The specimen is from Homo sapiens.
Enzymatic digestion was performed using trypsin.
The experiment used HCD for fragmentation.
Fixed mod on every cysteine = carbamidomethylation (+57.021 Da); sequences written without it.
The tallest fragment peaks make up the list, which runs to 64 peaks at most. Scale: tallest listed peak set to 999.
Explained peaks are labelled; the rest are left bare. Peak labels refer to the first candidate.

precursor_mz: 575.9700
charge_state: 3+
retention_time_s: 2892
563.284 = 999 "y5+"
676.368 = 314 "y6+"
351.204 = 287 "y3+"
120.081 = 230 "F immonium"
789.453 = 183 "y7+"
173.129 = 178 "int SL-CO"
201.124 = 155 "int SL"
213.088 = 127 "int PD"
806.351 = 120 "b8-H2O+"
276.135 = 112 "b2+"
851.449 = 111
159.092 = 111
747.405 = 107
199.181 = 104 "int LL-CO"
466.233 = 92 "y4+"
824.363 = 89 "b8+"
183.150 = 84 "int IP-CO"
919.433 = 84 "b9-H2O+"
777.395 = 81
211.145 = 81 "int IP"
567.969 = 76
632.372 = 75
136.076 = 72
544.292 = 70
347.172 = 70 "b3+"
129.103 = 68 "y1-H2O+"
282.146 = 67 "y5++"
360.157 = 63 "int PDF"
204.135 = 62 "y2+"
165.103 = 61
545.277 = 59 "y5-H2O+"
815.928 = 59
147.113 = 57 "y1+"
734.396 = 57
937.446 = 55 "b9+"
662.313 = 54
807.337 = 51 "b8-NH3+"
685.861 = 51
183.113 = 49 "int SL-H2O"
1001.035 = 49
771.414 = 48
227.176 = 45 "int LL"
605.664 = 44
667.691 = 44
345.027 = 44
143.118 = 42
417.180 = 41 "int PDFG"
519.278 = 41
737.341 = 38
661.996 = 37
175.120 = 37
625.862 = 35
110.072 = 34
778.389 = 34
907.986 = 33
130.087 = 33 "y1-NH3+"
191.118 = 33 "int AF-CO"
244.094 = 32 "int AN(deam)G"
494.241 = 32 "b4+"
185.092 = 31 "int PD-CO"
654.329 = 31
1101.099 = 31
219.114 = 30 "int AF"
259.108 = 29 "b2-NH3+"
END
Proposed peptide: FQAFAN(deam)GSLLIPDFGK, probability 0.99
PTMs: deamidation on N6
Calculated monoisotopic mass: 1724.8774 Da
Intensity explained: 72%
Cleavages seen: 11 of 15
Protein match: Immunoglobulin superfamily containing leucine-rich repeat protein (ISLR, O14498)
Residues: 304-319
Taxon: Homo sapiens
Observed mass: 1724.888 Da
Residues the ladder does not order: F1-Q2, A5-S8